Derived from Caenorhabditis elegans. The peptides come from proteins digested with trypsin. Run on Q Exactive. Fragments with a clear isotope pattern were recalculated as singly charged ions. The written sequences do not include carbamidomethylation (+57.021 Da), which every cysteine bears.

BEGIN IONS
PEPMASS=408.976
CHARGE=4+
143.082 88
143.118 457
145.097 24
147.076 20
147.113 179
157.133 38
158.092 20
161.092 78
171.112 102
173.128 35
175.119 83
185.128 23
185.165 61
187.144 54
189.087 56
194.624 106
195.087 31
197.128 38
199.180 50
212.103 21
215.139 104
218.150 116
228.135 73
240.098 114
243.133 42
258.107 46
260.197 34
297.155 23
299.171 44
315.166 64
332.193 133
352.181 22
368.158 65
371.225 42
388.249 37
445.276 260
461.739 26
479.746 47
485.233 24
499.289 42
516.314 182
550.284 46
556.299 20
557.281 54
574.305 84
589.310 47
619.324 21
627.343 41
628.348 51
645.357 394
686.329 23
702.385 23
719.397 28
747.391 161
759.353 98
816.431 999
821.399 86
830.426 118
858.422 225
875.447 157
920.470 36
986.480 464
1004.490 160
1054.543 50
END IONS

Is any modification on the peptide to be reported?
No, none.

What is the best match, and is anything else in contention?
{"EQPHREVQLALNAK": 0.99}

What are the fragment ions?
147.113 (y1), 218.150 (y2), 240.098 (b2-H2O), 258.107 (b2), 299.171 (internal ALN), 315.166 (y3-NH3), 332.193 (y3), 445.276 (y4), 499.289 (y5-NH3), 516.314 (y5), 550.284 (b9-H2O²⁺), 747.391 (internal PHREVQ), 759.353 (b6-H2O), 858.422 (b7-H2O), 986.480 (b8-H2O), 1004.490 (b8)